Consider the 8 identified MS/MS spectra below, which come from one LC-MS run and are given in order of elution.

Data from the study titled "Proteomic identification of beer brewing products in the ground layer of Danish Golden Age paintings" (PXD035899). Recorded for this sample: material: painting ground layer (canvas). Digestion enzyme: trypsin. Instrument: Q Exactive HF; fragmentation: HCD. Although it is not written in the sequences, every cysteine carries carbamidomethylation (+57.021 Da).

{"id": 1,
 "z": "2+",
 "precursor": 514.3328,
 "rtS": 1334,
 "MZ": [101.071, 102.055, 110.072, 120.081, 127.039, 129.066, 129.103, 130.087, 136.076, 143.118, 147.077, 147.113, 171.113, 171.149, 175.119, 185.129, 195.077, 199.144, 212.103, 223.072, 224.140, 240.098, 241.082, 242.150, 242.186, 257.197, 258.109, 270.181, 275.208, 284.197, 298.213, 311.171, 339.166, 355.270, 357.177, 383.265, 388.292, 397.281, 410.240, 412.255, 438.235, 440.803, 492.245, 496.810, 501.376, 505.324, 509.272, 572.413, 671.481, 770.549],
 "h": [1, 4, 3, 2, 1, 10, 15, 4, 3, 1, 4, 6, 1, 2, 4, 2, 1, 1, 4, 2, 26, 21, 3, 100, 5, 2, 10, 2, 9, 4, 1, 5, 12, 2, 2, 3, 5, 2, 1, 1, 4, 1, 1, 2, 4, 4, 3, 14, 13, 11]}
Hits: {"EQVVAIIKK": "very strong"}
PTMs: none
Cleavages seen: 7 of 8
Protein match: Alcohol dehydrogenase 4 (ADH4, P10127)
Protein positions: 370-378
Species: Saccharomyces cerevisiae
Residues whose order the peaks leave open: E1-Q2
Assignments:
* 147.113 = y1 +K
* 275.208 = y2 +K
* 388.292 = y3 +I
* 501.376 = y4 +I
* 572.413 = y5 +A
* 671.481 = y6 +V
* 770.549 = y7 +V
* 258.109 = b2 +EQ
* 357.177 = b3 +V
* 129.103 = y1-H2O
* 130.087 = y1-NH3
* 257.197 = y2-H2O
* 240.098 = b2-H2O
* 241.082 = b2-NH3
* 339.166 = b3-H2O
* 438.235 = b4-H2O
* 509.272 = b5-H2O
* 102.055 = a1
* 505.324 = prec-H2O++
* 270.181 = int(VVA)
* 284.197 = int(VAI)
* 298.213 = int(AII)
* 355.270 = int(IIK)
* 383.265 = int(VVAI)
* 397.281 = int(VAII)
* 101.071 = imm Q

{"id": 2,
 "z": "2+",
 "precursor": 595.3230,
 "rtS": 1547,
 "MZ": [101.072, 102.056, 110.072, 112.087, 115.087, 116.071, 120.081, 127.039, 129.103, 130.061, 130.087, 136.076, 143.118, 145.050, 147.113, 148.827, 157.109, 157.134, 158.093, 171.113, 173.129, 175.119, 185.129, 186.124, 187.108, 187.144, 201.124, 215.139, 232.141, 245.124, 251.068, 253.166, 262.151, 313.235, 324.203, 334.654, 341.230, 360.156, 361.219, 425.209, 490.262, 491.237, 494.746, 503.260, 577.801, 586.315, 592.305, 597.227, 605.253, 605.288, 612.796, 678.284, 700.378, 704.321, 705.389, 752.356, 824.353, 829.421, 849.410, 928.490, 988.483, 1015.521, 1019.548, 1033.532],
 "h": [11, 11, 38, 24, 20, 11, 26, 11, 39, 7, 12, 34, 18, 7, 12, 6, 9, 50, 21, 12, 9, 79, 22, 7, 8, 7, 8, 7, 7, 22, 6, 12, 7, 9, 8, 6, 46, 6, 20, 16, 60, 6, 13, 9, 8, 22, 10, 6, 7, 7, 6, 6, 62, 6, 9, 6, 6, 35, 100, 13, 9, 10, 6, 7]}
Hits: {"ALRPFDEVSR": "very strong"}
PTMs: none
Cleavages seen: 8 of 9
Residues whose order the peaks leave open: A1-L2
Assignments:
* 175.119 = y1 +R
* 262.151 = y2 +S
* 361.219 = y3 +V
* 490.262 = y4 +E
* 605.288 = y5 +D
* 752.356 = y6 +F
* 849.410 = y7 +P
* 425.209 = y7++
* 503.260 = y8++ +R
* 185.129 = b2 +AL
* 341.230 = b3 +R
* 700.378 = b6 +PFD
* 829.421 = b7 +E
* 928.490 = b8 +V
* 1015.521 = b9 +S
* 157.109 = y1-H2O
* 158.093 = y1-NH3
* 245.124 = y2-NH3
* 988.483 = y8-NH3
* 494.746 = y8-NH3++
* 324.203 = b3-NH3
* 157.134 = a2
* 313.235 = a3
* 586.315 = prec-H2O++
* 187.108 = int(VS)
* 360.156 = int(PFD)
* 102.056 = imm E
* 112.087 = imm R-NH3
* 120.081 = imm F

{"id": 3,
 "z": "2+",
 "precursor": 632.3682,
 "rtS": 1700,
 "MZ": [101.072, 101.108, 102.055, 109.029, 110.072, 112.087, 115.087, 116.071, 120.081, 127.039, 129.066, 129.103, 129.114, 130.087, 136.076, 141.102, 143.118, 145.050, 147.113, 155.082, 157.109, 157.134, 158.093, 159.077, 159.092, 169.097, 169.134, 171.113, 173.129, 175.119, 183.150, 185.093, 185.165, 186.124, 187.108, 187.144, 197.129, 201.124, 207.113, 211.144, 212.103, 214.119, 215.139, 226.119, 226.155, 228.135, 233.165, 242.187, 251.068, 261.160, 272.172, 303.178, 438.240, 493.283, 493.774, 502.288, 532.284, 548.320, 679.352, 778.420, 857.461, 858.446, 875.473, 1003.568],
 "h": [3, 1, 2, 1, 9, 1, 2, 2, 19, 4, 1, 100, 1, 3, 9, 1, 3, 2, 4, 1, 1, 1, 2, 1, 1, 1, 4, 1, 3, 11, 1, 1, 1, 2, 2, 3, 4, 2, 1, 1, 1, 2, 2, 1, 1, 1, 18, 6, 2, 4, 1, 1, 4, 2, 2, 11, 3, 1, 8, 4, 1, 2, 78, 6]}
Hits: {"FLKPVFTQQR": "very strong"}
PTMs: none
Cleavages seen: 7 of 9
Residues whose order the peaks leave open: F1-L2, T7-Q8
Assignments:
* 175.119 = y1 +R
* 303.178 = y2 +Q
* 532.284 = y4 +TQ
* 679.352 = y5 +F
* 778.420 = y6 +V
* 875.473 = y7 +P
* 438.240 = y7++
* 1003.568 = y8 +K
* 502.288 = y8++
* 261.160 = b2 +FL
* 157.109 = y1-H2O
* 158.093 = y1-NH3
* 857.461 = y7-H2O
* 858.446 = y7-NH3
* 493.283 = y8-H2O++
* 493.774 = y8-NH3++
* 233.165 = a2
* 169.134 = int(PV-CO)
* 197.129 = int(PV)
* 226.155 = int(KP)
* 242.187 = int(LK)
* 101.072 = imm Q
* 101.108 = imm K
* 112.087 = imm R-NH3
* 120.081 = imm F
* 129.114 = imm R

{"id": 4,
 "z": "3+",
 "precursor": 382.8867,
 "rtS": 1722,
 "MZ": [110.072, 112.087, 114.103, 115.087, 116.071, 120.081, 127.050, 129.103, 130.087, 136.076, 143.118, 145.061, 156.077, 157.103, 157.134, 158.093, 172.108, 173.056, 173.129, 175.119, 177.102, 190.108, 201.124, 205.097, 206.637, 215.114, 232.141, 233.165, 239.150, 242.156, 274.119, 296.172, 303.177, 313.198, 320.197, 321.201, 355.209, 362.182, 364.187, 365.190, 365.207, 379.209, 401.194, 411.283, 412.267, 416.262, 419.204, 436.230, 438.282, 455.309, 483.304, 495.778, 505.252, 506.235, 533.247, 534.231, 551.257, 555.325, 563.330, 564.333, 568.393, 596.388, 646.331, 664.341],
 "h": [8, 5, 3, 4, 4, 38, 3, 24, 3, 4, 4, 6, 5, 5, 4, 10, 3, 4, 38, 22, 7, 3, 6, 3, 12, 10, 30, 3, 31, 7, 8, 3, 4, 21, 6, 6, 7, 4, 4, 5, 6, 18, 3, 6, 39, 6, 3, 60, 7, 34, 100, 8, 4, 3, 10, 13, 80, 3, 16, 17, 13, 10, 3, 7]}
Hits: {"RLVNIDNFR": "very strong"}
PTMs: none
Cleavages seen: 5 of 8
Residues whose order the peaks leave open: L2-N4, N7-F8
Assignments:
* 175.119 = y1 +R
* 436.230 = y3 +NF
* 551.257 = y4 +D
* 664.341 = y5 +I
* 495.778 = y8++ +LVN
* 483.304 = b4
* 242.156 = b4++
* 596.388 = b5 +I
* 158.093 = y1-NH3
* 419.204 = y3-NH3
* 533.247 = y4-H2O
* 534.231 = y4-NH3
* 646.331 = y5-H2O
* 455.309 = a4
* 568.393 = a5
* 112.087 = imm R-NH3
* 120.081 = imm F

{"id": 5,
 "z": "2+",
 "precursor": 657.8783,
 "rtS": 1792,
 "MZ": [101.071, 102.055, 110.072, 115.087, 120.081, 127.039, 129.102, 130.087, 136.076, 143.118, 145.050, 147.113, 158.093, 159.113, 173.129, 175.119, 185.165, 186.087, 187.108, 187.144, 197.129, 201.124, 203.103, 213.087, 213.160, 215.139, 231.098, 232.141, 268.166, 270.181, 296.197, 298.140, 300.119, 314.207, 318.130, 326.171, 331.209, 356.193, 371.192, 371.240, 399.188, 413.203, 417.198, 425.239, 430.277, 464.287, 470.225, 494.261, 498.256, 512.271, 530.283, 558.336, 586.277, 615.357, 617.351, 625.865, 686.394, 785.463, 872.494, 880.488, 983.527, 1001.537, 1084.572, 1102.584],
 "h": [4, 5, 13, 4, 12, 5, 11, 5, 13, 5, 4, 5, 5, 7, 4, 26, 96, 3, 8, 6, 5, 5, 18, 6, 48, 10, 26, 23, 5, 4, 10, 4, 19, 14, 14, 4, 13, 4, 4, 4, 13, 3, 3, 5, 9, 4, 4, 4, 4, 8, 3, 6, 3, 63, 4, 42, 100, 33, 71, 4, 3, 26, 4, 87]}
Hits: {"VITESVAGQVVGR": "very strong"}
PTMs: none
Cleavages seen: 11 of 12
Residues whose order the peaks leave open: V1-I2
Assignments:
* 175.119 = y1 +R
* 232.141 = y2 +G
* 331.209 = y3 +V
* 430.277 = y4 +V
* 558.336 = y5 +Q
* 615.357 = y6 +G
* 686.394 = y7 +A
* 785.463 = y8 +V
* 872.494 = y9 +S
* 1001.537 = y10 +E
* 1102.584 = y11 +T
* 213.160 = b2 +VI
* 314.207 = b3 +T
* 530.283 = b5 +ES
* 158.093 = y1-NH3
* 983.527 = y10-H2O
* 1084.572 = y11-H2O
* 296.197 = b3-H2O
* 425.239 = b4-H2O
* 512.271 = b5-H2O
* 185.165 = a2
* 159.113 = int(SV-CO)
* 186.087 = int(GQ)
* 187.108 = int(SV)
* 187.144 = int(IT-CO)
* 197.129 = int(IT-H2O)
* 203.103 = int(TE-CO)
* 213.087 = int(TE-H2O)
* 215.139 = int(IT)
* 231.098 = int(TE)
* 300.119 = int(TES-H2O)
* 318.130 = int(TES)
* 356.193 = int(VAGQ)
* 417.198 = int(TESV)
* 101.071 = imm Q
* 102.055 = imm E

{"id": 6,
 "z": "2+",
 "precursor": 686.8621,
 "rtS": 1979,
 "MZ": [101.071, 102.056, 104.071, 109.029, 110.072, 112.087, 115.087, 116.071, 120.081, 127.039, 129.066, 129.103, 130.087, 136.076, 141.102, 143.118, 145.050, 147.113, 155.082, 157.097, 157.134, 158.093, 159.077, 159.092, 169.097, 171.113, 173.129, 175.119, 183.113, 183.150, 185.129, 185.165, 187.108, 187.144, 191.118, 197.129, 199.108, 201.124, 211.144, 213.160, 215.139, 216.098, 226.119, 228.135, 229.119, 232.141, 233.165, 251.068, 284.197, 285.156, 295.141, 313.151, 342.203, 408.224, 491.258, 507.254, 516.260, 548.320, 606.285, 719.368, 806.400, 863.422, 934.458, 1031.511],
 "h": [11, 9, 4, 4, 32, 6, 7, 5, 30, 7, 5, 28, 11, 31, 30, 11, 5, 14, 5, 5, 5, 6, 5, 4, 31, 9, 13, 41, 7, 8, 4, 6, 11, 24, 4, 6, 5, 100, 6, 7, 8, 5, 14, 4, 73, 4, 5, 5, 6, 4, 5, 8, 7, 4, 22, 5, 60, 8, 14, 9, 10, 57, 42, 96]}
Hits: {"DILPAGSIDNTTR": "very strong"}
PTMs: none
Cleavages seen: 9 of 12
Residues whose order the peaks leave open: D1-I2, N10-T12
Assignments:
* 175.119 = y1 +R
* 491.258 = y4 +NTT
* 606.285 = y5 +D
* 719.368 = y6 +I
* 806.400 = y7 +S
* 863.422 = y8 +G
* 934.458 = y9 +A
* 1031.511 = y10 +P
* 516.260 = y10++
* 229.119 = b2 +DI
* 342.203 = b3 +L
* 158.093 = y1-NH3
* 507.254 = y10-H2O++
* 201.124 = a2
* 101.071 = int(AG-CO)
* 129.066 = int(AG)
* 141.102 = int(PA-CO)
* 169.097 = int(PA)
* 183.150 = int(LP-CO)
* 211.144 = int(LP)
* 216.098 = int(NT)
* 226.119 = int(PAG)
* 313.151 = int(PAGS)
* 112.087 = imm R-NH3

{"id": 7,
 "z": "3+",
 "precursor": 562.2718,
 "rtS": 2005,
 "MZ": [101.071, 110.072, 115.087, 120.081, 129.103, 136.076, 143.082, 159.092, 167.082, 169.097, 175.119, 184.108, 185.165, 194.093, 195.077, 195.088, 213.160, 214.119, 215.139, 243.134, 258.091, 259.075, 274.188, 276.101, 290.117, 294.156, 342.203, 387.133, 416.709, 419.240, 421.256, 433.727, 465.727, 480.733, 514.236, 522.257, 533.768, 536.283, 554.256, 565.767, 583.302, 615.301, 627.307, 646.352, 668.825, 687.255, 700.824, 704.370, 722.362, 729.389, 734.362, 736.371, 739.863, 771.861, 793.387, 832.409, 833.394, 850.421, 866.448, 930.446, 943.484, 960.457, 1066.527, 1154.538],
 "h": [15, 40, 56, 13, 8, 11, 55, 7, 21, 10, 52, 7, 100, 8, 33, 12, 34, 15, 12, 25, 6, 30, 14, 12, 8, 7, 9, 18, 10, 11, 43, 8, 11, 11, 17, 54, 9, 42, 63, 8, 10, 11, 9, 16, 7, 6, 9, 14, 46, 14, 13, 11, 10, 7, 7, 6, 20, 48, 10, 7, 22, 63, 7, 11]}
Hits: {"AAAAM(ox)VGHPEWEFPR": "very strong"}
PTMs: oxidation on M5
Cleavages seen: 9 of 14
Residues whose order the peaks leave open: G7-H8, P9-E10, W11-E12, F13-P14
Assignments:
* 175.119 = y1 +R
* 419.240 = y3 +FP
* 734.362 = y5 +WE
* 960.457 = y7 +PE
* 480.733 = y7++
* 1154.538 = y9 +GH
* 627.307 = y10++ +V
* 700.824 = y11++ +M(ox)
* 771.861 = y13++ +AA
* 143.082 = b2 +AA
* 214.119 = b3 +A
* 668.825 = y11-CH4SO++
* 739.863 = y13-CH4SO++
* 115.087 = a2
* 290.117 = int(AAM(ox))
* 294.156 = int(VGH)
* 110.072 = imm H
* 120.081 = imm F
* 159.092 = imm W
Probable co-eluting peptide: QM(ox)QWDFVR (2+, m/z 563.27): y2 274.188, b2 276.101, y3 421.256, y4 536.283, y5 722.362, y6 850.421

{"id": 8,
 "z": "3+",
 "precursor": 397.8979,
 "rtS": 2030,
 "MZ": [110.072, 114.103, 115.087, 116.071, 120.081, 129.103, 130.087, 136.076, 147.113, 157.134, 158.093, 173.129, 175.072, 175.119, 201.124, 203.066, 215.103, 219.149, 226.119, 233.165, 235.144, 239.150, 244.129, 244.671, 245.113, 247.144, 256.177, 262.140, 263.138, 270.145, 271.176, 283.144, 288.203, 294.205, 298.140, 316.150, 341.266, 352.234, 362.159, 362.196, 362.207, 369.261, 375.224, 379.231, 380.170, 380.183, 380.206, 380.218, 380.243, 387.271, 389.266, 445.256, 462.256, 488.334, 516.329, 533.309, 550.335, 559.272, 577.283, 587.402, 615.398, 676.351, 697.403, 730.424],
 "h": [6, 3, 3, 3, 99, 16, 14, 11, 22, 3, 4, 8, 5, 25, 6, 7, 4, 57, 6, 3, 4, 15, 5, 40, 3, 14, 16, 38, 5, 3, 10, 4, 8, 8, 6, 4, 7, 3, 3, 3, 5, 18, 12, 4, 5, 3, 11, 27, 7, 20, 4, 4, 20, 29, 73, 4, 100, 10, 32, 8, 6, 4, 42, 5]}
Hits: {"VRLFVDSLDK": "very strong"}
PTMs: none
Cleavages seen: 8 of 9
Residues whose order the peaks leave open: V1-R2
Assignments:
* 147.113 = y1 +K
* 262.140 = y2 +D
* 375.224 = y3 +L
* 462.256 = y4 +S
* 577.283 = y5 +D
* 676.351 = y6 +V
* 256.177 = b2 +VR
* 369.261 = b3 +L
* 516.329 = b4 +F
* 615.398 = b5 +V
* 730.424 = b6 +D
* 129.103 = y1-H2O
* 130.087 = y1-NH3
* 244.129 = y2-H2O
* 245.113 = y2-NH3
* 559.272 = y5-H2O
* 239.150 = b2-NH3
* 120.081 = b2-NH3++
* 352.234 = b3-NH3
* 341.266 = a3
* 488.334 = a4
* 587.402 = a5
* 173.129 = int(SL-CO)
* 175.072 = int(DS-CO)
* 201.124 = int(SL)
* 203.066 = int(DS)
* 215.103 = int(VD)
* 219.149 = int(FV-CO)
* 247.144 = int(FV)
* 298.140 = int(DSL-H2O)
* 316.150 = int(DSL)